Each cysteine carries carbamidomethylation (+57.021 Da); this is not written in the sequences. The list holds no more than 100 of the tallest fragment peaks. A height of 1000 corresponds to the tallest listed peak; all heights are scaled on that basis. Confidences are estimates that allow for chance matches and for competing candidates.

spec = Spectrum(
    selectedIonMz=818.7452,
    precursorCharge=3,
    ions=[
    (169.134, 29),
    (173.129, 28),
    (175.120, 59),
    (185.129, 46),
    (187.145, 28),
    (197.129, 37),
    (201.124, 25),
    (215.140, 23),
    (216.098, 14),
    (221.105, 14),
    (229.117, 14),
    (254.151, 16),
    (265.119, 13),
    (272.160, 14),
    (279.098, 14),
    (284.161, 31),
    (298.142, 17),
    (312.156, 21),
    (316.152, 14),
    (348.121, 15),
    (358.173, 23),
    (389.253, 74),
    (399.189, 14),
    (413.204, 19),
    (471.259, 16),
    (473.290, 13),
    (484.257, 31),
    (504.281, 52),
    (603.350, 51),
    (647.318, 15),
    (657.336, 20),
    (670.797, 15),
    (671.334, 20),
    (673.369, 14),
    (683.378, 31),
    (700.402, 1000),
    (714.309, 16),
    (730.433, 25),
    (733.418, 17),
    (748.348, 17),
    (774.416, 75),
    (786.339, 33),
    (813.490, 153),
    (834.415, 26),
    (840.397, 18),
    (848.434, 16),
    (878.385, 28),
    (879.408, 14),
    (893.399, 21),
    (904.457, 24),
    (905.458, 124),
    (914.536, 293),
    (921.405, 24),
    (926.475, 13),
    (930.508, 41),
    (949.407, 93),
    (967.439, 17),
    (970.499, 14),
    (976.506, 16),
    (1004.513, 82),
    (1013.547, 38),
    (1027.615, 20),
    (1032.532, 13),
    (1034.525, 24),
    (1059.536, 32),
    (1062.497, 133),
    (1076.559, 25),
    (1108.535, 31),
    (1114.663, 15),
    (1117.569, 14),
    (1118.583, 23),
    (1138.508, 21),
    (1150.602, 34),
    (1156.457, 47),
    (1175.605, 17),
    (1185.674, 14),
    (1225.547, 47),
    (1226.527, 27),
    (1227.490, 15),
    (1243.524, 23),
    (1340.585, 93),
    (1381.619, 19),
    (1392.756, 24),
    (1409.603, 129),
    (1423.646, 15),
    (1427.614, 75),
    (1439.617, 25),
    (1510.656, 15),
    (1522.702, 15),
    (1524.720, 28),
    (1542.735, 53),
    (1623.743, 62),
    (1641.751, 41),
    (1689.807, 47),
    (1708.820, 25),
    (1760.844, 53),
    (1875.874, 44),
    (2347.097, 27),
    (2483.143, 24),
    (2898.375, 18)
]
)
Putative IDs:
- LASFDDHYLYDSLTIPVDTIR (50%)
- LASFDDHYLYDSLTLPVDTIR (50%)
These differ only by I and L, which have the same mass.
Neutral mass: 2453.214 Da
Labelled peaks, assuming the first: 169.13 is int(PV-CO) | 173.13 is int(SL-CO) | 175.12 is y1 | 185.13 is b2 | 187.15 is int(LT-CO) | 197.13 is int(PV) | 201.12 is int(SL) | 215.14 is int(LT) | 254.15 is b3-H2O | 272.16 is b3 | 279.10 is int(YD) | 298.14 is int(DSL-H2O) | 312.16 is int(PVD) | 316.15 is int(DSL) | 389.25 is y3 | 413.20 is int(PVDT) | 504.28 is y4 | 603.35 is y5 | 670.80 is b11++ | 683.38 is y6-NH3 | 700.40 is y6 | 714.31 is b12++ | 786.34 is b7 | 813.49 is y7 | 914.54 is y8 | 949.41 is b8 | 1027.62 is y9 | 1062.50 is b9 | 1114.66 is y10 | 1225.55 is b10 | 1340.59 is b11 | 1392.76 is y12 | 1409.60 is b12-H2O | 1427.61 is b12 | 1522.70 is b13-H2O | 1623.74 is b14-H2O | 1641.75 is b14

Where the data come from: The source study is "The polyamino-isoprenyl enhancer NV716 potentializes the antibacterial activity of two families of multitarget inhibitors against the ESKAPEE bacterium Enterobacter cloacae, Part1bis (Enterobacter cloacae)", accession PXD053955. Sample: Enterobacter cloacae. Peptides were produced with trypsin as the protease. These spectra were measured on Q Exactive Plus. Where isotope peaks gave a fragment's charge, it was converted to its singly charged m/z.